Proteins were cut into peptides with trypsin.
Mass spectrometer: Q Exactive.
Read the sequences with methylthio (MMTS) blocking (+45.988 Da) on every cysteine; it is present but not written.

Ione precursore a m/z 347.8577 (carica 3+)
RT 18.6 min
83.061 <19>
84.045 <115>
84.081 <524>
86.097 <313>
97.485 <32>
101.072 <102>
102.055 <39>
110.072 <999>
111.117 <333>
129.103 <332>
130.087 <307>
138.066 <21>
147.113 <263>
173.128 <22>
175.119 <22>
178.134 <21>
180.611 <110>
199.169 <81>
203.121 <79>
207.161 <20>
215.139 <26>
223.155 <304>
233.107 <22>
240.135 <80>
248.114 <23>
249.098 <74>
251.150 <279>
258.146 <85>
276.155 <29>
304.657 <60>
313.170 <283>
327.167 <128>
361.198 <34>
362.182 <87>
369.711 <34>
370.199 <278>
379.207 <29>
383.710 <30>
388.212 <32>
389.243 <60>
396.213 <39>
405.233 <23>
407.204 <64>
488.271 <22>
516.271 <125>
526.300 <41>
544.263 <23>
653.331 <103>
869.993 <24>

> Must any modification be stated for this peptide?
No, nothing to report.

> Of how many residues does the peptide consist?
Residues: 8.

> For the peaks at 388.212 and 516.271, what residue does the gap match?
The spacing of 128.059 matches glutamine (Q), whose residue mass is 128.059.

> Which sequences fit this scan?
HLHQHIEK
Posterior probability: 99%

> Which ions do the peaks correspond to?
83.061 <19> ?
84.045 <115> immonium E-H2O
84.081 <524> immonium K-NH3
86.097 <313> immonium L/I
97.485 <32> ?
101.072 <102> immonium Q
102.055 <39> immonium E
110.072 <999> immonium H
111.117 <333> ?
129.103 <332> y1-H2O
130.087 <307> y1-NH3
138.066 <21> ?
147.113 <263> y1
173.128 <22> ?
175.119 <22> ?
178.134 <21> ?
180.611 <110> ?
199.169 <81> ?
203.121 <79> ?
207.161 <20> ?
215.139 <26> ?
223.155 <304> a2
233.107 <22> ?
240.135 <80> ?
248.114 <23> ?
249.098 <74> ?
251.150 <279> b2
258.146 <85> y2-H2O
276.155 <29> y2
304.657 <60> ?
313.170 <283> ?
327.167 <128> b5^2
361.198 <34> ?
362.182 <87> ?
369.711 <34> ?
370.199 <278> b3-H2O
379.207 <29> ?
383.710 <30> b6^2
388.212 <32> b3
389.243 <60> y3
396.213 <39> y6^2
405.233 <23> ?
407.204 <64> ?
488.271 <22> a4
516.271 <125> b4
526.300 <41> y4
544.263 <23> ?
653.331 <103> b5
869.993 <24> ?

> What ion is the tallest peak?
The ion immonium H accounts for m/z 110.072: the immonium ion of histidine.

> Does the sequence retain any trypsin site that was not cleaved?
None.